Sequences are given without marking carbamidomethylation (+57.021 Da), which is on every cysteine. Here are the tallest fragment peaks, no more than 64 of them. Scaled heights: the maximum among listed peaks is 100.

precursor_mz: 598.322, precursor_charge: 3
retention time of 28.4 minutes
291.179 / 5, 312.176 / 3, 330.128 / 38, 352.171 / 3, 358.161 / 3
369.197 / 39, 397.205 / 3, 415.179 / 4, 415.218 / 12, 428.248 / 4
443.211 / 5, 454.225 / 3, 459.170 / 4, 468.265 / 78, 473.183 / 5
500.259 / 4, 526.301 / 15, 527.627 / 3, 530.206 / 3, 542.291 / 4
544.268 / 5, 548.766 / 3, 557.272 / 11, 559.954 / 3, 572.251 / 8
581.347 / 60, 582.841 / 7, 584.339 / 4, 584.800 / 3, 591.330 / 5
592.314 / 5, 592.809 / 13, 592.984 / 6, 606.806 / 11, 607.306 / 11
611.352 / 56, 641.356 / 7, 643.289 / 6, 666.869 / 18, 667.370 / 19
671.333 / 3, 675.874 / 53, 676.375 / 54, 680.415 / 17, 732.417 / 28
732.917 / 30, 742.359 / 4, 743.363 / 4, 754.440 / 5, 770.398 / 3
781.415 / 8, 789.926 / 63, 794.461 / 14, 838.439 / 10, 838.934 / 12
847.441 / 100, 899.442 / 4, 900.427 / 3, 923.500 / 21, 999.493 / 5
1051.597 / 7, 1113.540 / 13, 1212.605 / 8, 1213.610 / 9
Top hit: VDDLEGLKENVIVGHR
How sure: confident, 99%
Modifications: none
Theoretical neutral mass: 1791.9479 Da
Share of listed intensity explained: 89%
Cleavages seen: 14 of 15
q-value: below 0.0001
Source protein: DNA-directed RNA polymerase subunit beta' (rpoC, A0A444W0W1)
Measured neutral mass: 1791.944 Da
Stretches of unproven order: H15-R16
Ion assignments: 291.179 y(5) 2+, 312.176 y(2), 330.128 b(3), 352.171 y(3)-NH3, 358.161 int. DLE, 369.197 y(3), 415.179 int. DLEG, 415.218 a(4), 428.248 int. EGLK, 443.211 b(4), 468.265 y(4), 473.183 int. DDLE, 526.301 y(9) 2+, 557.272 b(10) 2+, 572.251 b(5), 581.347 y(5), 582.841 y(10) 2+, 592.314 precursor-H2O 3+, 606.806 b(11) 2+, 607.306 b(11) 2+ isotope, 611.352 y(11) 2+, 666.869 y(12)-H2O 2+, 667.370 y(12)-H2O 2+ isotope, 675.874 y(12) 2+, 676.375 y(12) 2+ isotope, 680.415 y(6), 732.417 y(13) 2+, 732.917 y(13) 2+ isotope, 742.359 b(7), 781.415 y(14)-NH3 2+, 789.926 y(14) 2+, 794.461 y(7), 838.439 y(15)-H2O 2+, 838.934 y(15)-NH3 2+, 847.441 y(15) 2+, 923.500 y(8), 999.493 b(9), 1051.597 y(9), 1113.540 b(10), 1212.605 b(11), 1213.610 b(11) isotope

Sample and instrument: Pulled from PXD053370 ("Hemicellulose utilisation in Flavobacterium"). Sample species: Flavobacterium sp. F52. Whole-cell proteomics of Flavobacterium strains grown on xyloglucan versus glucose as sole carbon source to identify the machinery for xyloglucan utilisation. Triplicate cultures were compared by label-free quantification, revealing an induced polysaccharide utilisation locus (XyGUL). The proteins underwent trypsin digestion. Spectra from Orbitrap Fusion.